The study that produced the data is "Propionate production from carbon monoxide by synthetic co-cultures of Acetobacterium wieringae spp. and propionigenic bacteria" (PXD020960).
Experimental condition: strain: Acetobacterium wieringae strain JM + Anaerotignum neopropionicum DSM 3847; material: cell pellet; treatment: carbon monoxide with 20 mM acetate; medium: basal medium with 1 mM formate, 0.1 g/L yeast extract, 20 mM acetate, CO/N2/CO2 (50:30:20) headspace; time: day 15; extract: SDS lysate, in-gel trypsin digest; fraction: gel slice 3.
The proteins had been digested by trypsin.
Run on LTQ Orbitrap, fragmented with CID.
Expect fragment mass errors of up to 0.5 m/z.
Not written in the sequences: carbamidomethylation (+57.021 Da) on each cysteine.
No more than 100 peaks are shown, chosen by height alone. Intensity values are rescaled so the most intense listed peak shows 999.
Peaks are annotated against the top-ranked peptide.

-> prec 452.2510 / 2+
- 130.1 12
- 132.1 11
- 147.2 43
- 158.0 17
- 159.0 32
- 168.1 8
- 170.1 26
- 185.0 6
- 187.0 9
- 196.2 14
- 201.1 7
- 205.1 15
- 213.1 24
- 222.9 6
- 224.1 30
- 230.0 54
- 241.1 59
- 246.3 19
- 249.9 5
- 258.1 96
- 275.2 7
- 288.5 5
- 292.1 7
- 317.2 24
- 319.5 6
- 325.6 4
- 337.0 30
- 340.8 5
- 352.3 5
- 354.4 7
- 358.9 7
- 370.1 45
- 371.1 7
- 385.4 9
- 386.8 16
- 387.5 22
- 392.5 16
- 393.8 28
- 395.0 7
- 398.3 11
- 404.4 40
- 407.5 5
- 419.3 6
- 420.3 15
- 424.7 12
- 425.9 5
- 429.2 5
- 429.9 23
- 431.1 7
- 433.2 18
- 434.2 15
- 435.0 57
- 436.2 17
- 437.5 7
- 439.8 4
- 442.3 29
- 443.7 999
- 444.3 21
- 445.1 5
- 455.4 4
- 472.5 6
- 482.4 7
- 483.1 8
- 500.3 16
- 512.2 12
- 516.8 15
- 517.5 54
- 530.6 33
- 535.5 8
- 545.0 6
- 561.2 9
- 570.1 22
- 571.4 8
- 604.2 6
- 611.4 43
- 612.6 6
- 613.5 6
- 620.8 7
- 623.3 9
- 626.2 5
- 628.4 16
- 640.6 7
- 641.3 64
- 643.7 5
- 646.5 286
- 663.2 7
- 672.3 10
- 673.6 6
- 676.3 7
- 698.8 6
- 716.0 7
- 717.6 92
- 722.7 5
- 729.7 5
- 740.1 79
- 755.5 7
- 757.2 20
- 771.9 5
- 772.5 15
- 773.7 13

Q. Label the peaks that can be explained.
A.
y_1 +K: 147.2
y_3 +AV: 317.2
y_4 +S: 404.4
y_5 +L: 517.5
y_6 +E: 646.5
y_7 +A: 717.6
b_2 +WA: 258.1
precursor-H2O^2: 443.7

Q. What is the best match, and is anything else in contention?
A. WAELSAVK (99%)

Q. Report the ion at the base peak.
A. The annotation at m/z 443.7 is precursor-H2O^2, which stands for the whole peptide after loss of water.

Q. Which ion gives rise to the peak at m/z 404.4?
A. m/z 404.4 is labelled y_4, which refers to the last 4 residues (SAVK), charge 1+.

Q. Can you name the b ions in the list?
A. b2.